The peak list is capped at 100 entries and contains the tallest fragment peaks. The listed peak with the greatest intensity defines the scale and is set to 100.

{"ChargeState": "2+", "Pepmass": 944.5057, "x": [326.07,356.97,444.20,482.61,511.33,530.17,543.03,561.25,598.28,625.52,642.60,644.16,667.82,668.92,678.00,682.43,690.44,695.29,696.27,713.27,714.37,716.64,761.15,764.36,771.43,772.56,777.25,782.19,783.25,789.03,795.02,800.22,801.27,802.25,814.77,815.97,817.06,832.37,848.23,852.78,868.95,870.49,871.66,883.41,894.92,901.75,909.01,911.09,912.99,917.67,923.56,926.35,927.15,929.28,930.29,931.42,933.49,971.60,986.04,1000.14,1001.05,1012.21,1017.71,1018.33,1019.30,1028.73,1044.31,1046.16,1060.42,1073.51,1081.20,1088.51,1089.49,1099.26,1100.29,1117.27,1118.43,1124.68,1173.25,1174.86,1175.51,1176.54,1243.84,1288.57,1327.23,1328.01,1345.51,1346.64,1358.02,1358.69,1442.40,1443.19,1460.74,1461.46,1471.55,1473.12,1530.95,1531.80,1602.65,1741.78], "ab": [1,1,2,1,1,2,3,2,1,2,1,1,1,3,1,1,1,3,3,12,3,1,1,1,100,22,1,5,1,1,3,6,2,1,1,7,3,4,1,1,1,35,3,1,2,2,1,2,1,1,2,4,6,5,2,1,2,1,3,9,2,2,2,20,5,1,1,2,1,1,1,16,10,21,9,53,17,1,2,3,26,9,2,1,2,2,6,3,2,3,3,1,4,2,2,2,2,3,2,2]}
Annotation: y7 (771.43) | y8 +V (870.49) | y10 +FA (1088.51) | y11 +S (1175.51) | y13 +GL (1345.51) | y14 +D (1460.74) | y15 +A (1531.80) | y16 +A (1602.65) | y17 2+ +W (894.92) | b5 (543.03) | b7 +GL (713.27) | b8 +S (800.22) | b10 +FA (1018.33) | b11 +V (1117.27) | b14 +PID (1442.40) | b7-H2O (695.29) | b8-H2O (782.19) | b9-H2O (929.28) | b10-H2O (1000.14) | b11-H2O (1099.26) | b7 isotope (714.37) | y7 isotope (772.56) | b8-H2O isotope (783.25) | b8 isotope (801.27) | y8 isotope (871.66) | b9-H2O isotope (930.29) | b10-H2O isotope (1001.05) | b10 isotope (1019.30) | y10 isotope (1089.49) | b11-H2O isotope (1100.29) | b11 isotope (1118.43) | y11 isotope (1176.54) | y13 isotope (1346.64)
Possible identities:
1. VWAADGLSFAVPIDSIVK, almost certain
PTMs: none; Molecular formula: C89H138N20O25; Theoretical neutral mass: 1887.0142 Da; Error: -9.2 ppm; Intensity explained: 78%; Bond coverage: 10 of 17; Neutral mass: 1886.997 Da; Order taken from the database: G6-L7, F9-A10, P12-D14, S15-K18

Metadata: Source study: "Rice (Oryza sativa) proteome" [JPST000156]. Species sampled: Oryza sativa. Protein digestion was performed with trypsin. The experiment used LTQ Orbitrap as its mass spectrometer. Fragments were measured at unit resolution, so match them within 0.5 m/z.